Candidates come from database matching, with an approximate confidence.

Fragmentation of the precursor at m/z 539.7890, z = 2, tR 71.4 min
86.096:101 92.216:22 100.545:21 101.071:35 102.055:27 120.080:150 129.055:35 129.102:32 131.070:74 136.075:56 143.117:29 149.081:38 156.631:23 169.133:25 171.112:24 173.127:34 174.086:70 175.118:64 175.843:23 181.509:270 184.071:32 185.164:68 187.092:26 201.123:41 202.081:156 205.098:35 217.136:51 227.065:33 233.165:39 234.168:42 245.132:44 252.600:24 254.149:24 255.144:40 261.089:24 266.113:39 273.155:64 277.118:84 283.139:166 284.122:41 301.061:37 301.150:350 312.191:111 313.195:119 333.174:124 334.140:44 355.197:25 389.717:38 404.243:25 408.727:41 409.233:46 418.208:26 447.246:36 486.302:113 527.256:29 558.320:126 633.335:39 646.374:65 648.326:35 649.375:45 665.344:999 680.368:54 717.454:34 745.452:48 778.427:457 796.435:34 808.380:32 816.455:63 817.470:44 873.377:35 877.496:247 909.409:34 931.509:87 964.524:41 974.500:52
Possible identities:
1. NSVLPMVYR (0.99)
Theoretical neutral mass: 1077.5641 Da
Mass error: -0.6 ppm
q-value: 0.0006
Precursor neutral mass: 1077.563 Da
Assigned peaks:
175.118: y1
665.344: y5
333.174: y5^2
778.427: y6
389.717: y6^2
877.496: y7
964.524: y8
202.081: b2
301.150: b3
184.071: b2-H2O
283.139: b3-H2O
284.122: b3-NH3
174.086: a2
273.155: a3
86.096: immonium L/I
136.075: immonium Y

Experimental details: The sample analysed here came from Homo sapiens. Peptides were produced with trypsin as the protease. Source instrument: Orbitrap Eclipse.